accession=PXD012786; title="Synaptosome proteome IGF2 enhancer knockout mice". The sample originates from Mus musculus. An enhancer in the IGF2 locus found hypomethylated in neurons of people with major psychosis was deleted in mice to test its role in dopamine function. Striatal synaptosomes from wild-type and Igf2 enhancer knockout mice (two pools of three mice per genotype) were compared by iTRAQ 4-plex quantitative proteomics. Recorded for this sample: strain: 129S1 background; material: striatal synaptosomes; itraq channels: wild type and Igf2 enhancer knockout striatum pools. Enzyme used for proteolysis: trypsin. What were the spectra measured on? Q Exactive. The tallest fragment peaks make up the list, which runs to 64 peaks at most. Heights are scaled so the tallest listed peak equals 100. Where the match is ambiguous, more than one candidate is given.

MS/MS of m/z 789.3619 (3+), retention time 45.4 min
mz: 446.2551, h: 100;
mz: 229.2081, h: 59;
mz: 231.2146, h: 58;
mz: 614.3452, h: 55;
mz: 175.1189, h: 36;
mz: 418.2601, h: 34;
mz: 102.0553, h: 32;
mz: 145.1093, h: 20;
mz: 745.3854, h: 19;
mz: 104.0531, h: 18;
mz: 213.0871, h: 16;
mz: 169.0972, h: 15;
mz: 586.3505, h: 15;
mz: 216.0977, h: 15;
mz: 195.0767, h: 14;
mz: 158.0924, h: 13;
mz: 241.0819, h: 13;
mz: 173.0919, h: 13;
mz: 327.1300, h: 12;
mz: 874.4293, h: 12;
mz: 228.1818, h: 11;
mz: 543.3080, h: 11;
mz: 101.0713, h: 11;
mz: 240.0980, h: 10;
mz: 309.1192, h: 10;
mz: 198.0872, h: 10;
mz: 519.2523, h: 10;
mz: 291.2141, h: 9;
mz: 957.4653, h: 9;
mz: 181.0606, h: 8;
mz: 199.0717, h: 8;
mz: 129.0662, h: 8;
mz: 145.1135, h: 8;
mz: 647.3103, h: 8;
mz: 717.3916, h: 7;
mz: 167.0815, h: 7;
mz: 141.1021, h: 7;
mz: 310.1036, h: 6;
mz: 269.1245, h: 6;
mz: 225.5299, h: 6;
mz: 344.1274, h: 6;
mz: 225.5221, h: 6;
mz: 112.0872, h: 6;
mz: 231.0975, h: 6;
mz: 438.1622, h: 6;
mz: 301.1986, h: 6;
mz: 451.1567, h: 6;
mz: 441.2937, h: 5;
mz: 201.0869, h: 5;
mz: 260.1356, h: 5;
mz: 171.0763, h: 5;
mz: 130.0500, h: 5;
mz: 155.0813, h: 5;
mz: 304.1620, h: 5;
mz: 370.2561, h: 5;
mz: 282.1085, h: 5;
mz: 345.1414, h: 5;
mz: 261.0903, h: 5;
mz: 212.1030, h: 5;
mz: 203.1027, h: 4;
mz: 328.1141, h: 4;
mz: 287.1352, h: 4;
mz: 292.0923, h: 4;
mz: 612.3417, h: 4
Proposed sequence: (ac)-MK(itraq4)PAMETAAEENTEQSQER
Probability correct: 99%
Mods: acetylation on the N-terminus and an iTRAQ 4-plex tag on K2 | Elemental formula: C92[13C]3H156N27[15N]O38S2 | Precursor error: -0.4 ppm | Matched intensity: 52% | Backbone bonds with an ion: 9 of 18 | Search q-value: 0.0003 | Protein: Neuronal membrane glycoprotein M6-b (Gpm6b, P35803) | Taxon: Mus musculus
Assigned peaks:
mz: 446.2551, h: 100, assignment: b2;
mz: 229.2081, h: 59, assignment: ?;
mz: 231.2146, h: 58, assignment: ?;
mz: 614.3452, h: 55, assignment: b4;
mz: 175.1189, h: 36, assignment: y1;
mz: 418.2601, h: 34, assignment: a2;
mz: 102.0553, h: 32, assignment: E immonium;
mz: 145.1093, h: 20, assignment: whole tag;
mz: 745.3854, h: 19, assignment: b5;
mz: 104.0531, h: 18, assignment: M immonium;
mz: 213.0871, h: 16, assignment: ?;
mz: 169.0972, h: 15, assignment: ?;
mz: 586.3505, h: 15, assignment: a4;
mz: 216.0977, h: 15, assignment: ?;
mz: 195.0767, h: 14, assignment: ?;
mz: 158.0924, h: 13, assignment: y1-NH3;
mz: 241.0819, h: 13, assignment: ?;
mz: 173.0919, h: 13, assignment: ?;
mz: 327.1300, h: 12, assignment: int. ENT-H2O;
mz: 874.4293, h: 12, assignment: b6;
mz: 228.1818, h: 11, assignment: ?;
mz: 543.3080, h: 11, assignment: b3;
mz: 101.0713, h: 11, assignment: Q immonium;
mz: 240.0980, h: 10, assignment: ?;
mz: 309.1192, h: 10, assignment: ?;
mz: 198.0872, h: 10, assignment: ?;
mz: 519.2523, h: 10, assignment: y4;
mz: 291.2141, h: 9, assignment: ?;
mz: 957.4653, h: 9, assignment: b7-H2O;
mz: 181.0606, h: 8, assignment: ?;
mz: 199.0717, h: 8, assignment: ?;
mz: 129.0662, h: 8, assignment: ?;
mz: 145.1135, h: 8, assignment: ?;
mz: 647.3103, h: 8, assignment: y5;
mz: 717.3916, h: 7, assignment: a5;
mz: 167.0815, h: 7, assignment: ?;
mz: 141.1021, h: 7, assignment: ?;
mz: 310.1036, h: 6, assignment: ?;
mz: 269.1245, h: 6, assignment: ?;
mz: 225.5299, h: 6, assignment: ?;
mz: 344.1274, h: 6, assignment: ?;
mz: 225.5221, h: 6, assignment: ?;
mz: 112.0872, h: 6, assignment: R-NH3 immonium;
mz: 231.0975, h: 6, assignment: ?;
mz: 438.1622, h: 6, assignment: ?;
mz: 301.1986, h: 6, assignment: ?;
mz: 451.1567, h: 6, assignment: ?;
mz: 441.2937, h: 5, assignment: int. K(itraq4)PA;
mz: 201.0869, h: 5, assignment: ?;
mz: 260.1356, h: 5, assignment: ?;
mz: 171.0763, h: 5, assignment: ?;
mz: 130.0500, h: 5, assignment: ?;
mz: 155.0813, h: 5, assignment: ?;
mz: 304.1620, h: 5, assignment: y2;
mz: 370.2561, h: 5, assignment: ?;
mz: 282.1085, h: 5, assignment: ?;
mz: 345.1414, h: 5, assignment: int. ENT;
mz: 261.0903, h: 5, assignment: ?;
mz: 212.1030, h: 5, assignment: ?;
mz: 203.1027, h: 4, assignment: ?;
mz: 328.1141, h: 4, assignment: ?;
mz: 287.1352, h: 4, assignment: y2-NH3;
mz: 292.0923, h: 4, assignment: ?;
mz: 612.3417, h: 4, assignment: ?